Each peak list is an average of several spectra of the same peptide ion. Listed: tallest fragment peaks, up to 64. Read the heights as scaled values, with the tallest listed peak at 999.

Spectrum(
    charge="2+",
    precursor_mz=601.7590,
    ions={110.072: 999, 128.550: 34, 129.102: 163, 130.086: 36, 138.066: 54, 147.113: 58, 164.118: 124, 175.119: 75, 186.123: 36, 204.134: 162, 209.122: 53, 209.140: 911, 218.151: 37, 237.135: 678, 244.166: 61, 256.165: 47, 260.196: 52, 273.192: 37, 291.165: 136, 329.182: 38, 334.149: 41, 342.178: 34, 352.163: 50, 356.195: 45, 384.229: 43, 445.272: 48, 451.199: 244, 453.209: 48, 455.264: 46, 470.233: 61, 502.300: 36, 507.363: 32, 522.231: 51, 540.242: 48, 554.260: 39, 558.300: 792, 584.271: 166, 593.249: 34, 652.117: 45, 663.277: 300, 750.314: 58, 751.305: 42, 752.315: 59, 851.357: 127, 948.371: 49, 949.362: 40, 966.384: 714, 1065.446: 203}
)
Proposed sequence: HVDTSPDC(+57.02)SGK
Estimated confidence: 99%
PTMs: carbamidomethylation on C8
Calculated monoisotopic mass: 1201.5034 Da
Annotation: 147.113 [y1+ +K], 204.134 [y2+ +G], 291.165 [y3+ +S], 451.199 [y4+ +C(+57.02)], 663.277 [y6+ +PD], 750.314 [y7+ +S], 851.357 [y8+ +T], 966.384 [y9+ +D], 1065.446 [y10+ +V], 237.135 [b2+ +HV], 352.163 [b3+ +D], 453.209 [b4+ +T], 540.242 [b5+ +S], 752.315 [b7+ +PD], 129.102 [y1-H2O+], 130.086 [y1-NH3+], 186.123 [y2-H2O+], 948.371 [y9-H2O+], 949.362 [y9-NH3+], 334.149 [b3-H2O+], 522.231 [b5-H2O+], 209.140 [a2+], 593.249 [precursor-NH3++], 110.072 [H immonium], 751.305 [y7+ 13C]

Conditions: The sample analysed here came from Escherichia coli. Fragmentation was done with HCD.